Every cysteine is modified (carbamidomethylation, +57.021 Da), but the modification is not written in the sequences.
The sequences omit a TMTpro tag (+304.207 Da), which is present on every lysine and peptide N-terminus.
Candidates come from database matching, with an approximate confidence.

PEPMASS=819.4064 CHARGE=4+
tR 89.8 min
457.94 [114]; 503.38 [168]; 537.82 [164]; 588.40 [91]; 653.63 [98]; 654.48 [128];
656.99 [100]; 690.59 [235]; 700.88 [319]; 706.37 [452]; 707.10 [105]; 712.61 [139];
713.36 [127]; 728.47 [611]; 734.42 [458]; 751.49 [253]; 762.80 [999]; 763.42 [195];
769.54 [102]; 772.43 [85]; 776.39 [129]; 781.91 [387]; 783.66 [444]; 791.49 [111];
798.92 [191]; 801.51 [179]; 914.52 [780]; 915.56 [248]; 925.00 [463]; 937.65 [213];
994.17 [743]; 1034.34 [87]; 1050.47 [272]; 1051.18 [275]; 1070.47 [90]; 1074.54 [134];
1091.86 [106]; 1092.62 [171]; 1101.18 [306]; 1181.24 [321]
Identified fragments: y9 (914.52); b13++ (994.17); b16++ (1181.24); b15++ (1101.18); b14++ (1050.47); y9 isotope (915.56); b12++ (937.65); y5 (503.38); y10++ (537.82); b3 or y7-H2O (712.61); y10 (1074.54); y9++ (457.94); y11++ (588.40)
Top candidate: DYEFM(ox)WNPHLGYILTCPSNLGTGLR (high)
PTMs: oxidation on M5
Theoretical neutral mass: 3273.5912 Da
Matched intensity: 35%
Order not shown by the fragments: D1-Y12, P17-L20, G21-R25

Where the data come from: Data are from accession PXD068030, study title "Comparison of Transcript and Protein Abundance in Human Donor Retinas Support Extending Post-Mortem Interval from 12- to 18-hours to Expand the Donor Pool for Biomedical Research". Biological source: Homo sapiens. Conditions of this sample: material: retina (macular punch inferior to fovea); mixed in multiplex: post-mortem interval 12 h and 18 h, 7 donors; fraction: high pH fraction 30% acetonitrile. enzyme=trypsin. These are CID spectra acquired on Orbitrap Eclipse. Fragment m/z values are accurate only to about 0.5.